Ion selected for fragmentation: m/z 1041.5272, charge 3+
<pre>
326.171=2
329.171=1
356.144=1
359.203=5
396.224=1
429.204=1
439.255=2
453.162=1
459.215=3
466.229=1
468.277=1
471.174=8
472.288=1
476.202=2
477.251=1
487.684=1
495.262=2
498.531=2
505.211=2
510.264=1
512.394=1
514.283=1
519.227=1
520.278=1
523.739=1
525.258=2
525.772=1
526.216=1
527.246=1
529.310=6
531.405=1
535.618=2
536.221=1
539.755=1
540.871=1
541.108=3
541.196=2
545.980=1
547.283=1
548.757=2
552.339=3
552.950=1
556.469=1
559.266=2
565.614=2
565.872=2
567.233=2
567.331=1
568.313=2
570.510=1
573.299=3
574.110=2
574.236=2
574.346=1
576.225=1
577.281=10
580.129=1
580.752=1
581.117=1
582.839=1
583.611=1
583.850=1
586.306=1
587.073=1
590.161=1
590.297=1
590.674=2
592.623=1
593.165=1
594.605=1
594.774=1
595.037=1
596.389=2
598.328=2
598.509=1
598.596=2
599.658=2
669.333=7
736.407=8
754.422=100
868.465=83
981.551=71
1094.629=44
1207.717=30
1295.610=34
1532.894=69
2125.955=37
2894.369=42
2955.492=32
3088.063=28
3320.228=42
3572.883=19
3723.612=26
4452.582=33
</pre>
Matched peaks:
| m/z | ion |
|---|---|
| 359.203 | y3 +PSR |
| 472.288 | y4 +I |
| 529.310 | y5 +G |
| 754.422 | y7 +PQ |
| 868.465 | y8 +N |
| 981.551 | y9 +L |
| 1094.629 | y10 +I |
| 1207.717 | y11 +I |
| 1532.894 | y14 +PLD |
| 439.255 | b4 |
| 736.407 | y7-18 |
| 326.171 | internal PLD |
| 356.144 | internal PEE |
| 396.224 | internal PQGI |
| 471.174 | internal PEED |
| 505.211 | internal PFME |
| 552.339 | internal PLDII |
First choice: VLPEEDMPFMENGTPLDIILNPQGIPSR
Chance of being right: 0.90
Modifications: none | Chemical formula: C138H220N34O44S2 | Calculated mass: 3121.5464 Da | Matched intensity: 52% | Bond coverage: 10 of 27 | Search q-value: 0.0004 | Protein match: DNA-directed RNA polymerase subunit beta (rpoB, Q18CF1) | Observed mass: 3121.560 Da

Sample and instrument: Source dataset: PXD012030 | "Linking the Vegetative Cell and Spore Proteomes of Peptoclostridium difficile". Derived from Clostridioides difficile 630. The study compares the proteomes of Peptoclostridium difficile vegetative cells and spores. 15N-labelled vegetative cells are mixed with unlabelled spores for relative quantification of proteins shared or specific to each cell form. Recorded for this sample: strain: 630; method: 15N metabolic labelling; ZIC-HILIC fractionation; nanoLC FT-ICR MS/MS. Digestion: trypsin.